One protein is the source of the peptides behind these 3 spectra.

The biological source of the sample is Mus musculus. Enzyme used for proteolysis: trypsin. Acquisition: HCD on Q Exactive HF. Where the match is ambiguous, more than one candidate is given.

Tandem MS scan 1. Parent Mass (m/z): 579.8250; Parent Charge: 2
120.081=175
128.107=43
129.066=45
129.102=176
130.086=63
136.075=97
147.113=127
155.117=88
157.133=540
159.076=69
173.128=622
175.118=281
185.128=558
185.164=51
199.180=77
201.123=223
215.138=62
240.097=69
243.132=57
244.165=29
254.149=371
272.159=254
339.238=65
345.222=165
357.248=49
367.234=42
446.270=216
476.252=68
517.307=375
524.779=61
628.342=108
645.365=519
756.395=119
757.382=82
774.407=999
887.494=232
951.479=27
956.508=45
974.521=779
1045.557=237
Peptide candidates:
1. LASIEQATGIR (very high)
Ion assignments: 175.118 y1, 345.222 y3, 446.270 y4, 517.307 y5, 645.365 y6, 774.407 y7, 887.494 y8, 974.521 y9, 1045.557 y10, 185.128 b2, 272.159 b3, 628.342 y6-17, 756.395 y7-18, 757.382 y7-17, 956.508 y9-18, 254.149 b3-18, 367.234 b4-18, 157.133 a2, 244.165 a3, 159.076 int(AS), 173.128 int(SI-28), 201.123 int(SI), 215.138 int(IE-28), 243.132 int(IE)

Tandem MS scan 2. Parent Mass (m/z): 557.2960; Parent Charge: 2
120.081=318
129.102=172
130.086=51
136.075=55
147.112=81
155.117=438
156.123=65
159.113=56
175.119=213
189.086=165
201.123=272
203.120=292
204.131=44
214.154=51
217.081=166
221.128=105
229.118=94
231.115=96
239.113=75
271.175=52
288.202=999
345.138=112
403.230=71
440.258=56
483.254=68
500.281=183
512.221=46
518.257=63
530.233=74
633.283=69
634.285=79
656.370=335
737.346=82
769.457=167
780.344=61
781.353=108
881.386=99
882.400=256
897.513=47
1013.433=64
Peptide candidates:
1. SEQLGVPDLR (very high)
Ion assignments: 175.119 y1, 288.202 y2, 403.230 y3, 500.281 y4, 656.370 y6, 769.457 y7, 897.513 y8, 217.081 b2, 345.138 b3, 271.175 y2-17, 483.254 y4-17, 440.258 y8-18^2, 189.086 a2, 201.123 int(DL-28), 229.118 int(DL)

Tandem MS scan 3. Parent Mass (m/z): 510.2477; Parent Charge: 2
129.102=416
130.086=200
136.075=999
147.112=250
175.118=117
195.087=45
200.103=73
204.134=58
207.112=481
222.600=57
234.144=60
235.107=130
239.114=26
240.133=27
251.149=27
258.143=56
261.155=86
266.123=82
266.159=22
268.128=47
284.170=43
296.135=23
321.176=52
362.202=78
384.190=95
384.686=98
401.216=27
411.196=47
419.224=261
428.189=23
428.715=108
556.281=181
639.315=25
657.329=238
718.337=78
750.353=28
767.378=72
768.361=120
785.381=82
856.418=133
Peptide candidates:
1. YAQTHGTGGK (very high)
Ion assignments: 147.112 y1, 204.134 y2, 261.155 y3, 362.202 y4, 419.224 y5, 556.281 y6, 657.329 y7, 785.381 y8, 856.418 y9, 428.715 y9^2, 235.107 b2, 129.102 y1-18, 130.086 y1-17, 401.216 y5-18, 639.315 y7-18, 767.378 y8-18, 768.361 y8-17, 384.190 y8-18^2, 384.686 y8-17^2, 428.189 b9-18^2, 207.112 a2, 195.087 int(HG), 200.103 int(AQ), 239.114 int(TH), 296.135 int(THG), 136.075 Imm-Y

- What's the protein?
  Methionine synthase (Mtr, A6H5Y3).

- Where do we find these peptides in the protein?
  YAQTHGTGGK (637-646), SEQLGVPDLR (1143-1152), LASIEQATGIR (1180-1190).

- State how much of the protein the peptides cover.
  Together they cover 31 out of 1253 residues (2%).